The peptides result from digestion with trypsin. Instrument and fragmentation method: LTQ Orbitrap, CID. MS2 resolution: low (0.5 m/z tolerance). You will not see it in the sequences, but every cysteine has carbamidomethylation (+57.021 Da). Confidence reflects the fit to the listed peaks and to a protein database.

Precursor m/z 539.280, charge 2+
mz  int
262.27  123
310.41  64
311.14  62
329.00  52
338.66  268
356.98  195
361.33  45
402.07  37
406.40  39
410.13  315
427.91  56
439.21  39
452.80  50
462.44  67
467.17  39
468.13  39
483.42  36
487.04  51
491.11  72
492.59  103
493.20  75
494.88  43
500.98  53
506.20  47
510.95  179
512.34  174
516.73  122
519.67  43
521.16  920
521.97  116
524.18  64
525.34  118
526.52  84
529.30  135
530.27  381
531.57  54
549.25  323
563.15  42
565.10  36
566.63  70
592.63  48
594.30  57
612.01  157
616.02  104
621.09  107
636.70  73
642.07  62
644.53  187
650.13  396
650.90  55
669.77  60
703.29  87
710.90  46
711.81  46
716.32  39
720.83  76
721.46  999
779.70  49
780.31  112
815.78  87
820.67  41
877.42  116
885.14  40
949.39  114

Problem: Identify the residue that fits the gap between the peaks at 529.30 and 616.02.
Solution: A difference of 86.72 is observed; it matches serine (S), residue mass 87.03.

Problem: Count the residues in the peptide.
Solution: The peptide has 11 residues.

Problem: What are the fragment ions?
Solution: y2 +SR = 262.27 | y5 +STV = 549.25 | y6 +T = 650.13 | y7 +A = 721.46 | y9 +GV = 877.42 | b4 = 356.98 | b6 +AT = 529.30 | b7 +S = 616.02 | y7-H2O = 703.29 | b5-H2O = 410.13 | p-H2O^2+ = 530.27

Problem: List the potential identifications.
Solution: EAGVATSTVSR
How sure: confident, 99%
Next best: -

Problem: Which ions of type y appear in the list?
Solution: y2, y5, y6, y7 and y9.